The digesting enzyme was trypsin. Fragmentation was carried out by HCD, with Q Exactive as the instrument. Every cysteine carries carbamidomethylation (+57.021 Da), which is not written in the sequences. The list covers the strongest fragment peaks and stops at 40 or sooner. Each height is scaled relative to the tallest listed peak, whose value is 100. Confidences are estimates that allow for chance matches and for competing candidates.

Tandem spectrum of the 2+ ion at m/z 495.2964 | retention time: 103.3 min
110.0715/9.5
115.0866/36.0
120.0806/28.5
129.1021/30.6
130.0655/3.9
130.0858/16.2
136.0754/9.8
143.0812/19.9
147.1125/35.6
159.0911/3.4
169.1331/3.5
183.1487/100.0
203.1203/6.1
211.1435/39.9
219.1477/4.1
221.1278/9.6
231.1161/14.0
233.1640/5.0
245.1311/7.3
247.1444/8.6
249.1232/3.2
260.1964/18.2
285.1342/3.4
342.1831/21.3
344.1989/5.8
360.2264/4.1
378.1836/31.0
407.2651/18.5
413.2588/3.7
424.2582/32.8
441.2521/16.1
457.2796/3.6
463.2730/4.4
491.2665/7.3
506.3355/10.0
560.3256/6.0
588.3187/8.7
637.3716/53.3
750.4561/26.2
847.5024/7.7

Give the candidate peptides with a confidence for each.
AAPIMVFIK, 99%

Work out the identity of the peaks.
a2 = 115.09; F immonium = 120.08; y1-H2O = 129.10; y1-NH3 = 130.09; b2 = 143.08; y1 = 147.11; int. PI-CO = 183.15; int. MV-CO = 203.12; int. PI = 211.14; int. VF-CO = 219.15; int. MV = 231.12; int. IM = 245.13; int. VF = 247.14; y2 = 260.20; int. PIM = 342.18; int. IMV = 344.20; int. VFI = 360.23; int. MVF = 378.18; y3 = 407.27; y7++ = 424.26; int. PIMV = 441.25; int. IMVF = 491.27; y4 = 506.34; int. PIMVF = 588.32; y5 = 637.37; y6 = 750.46; y7 = 847.50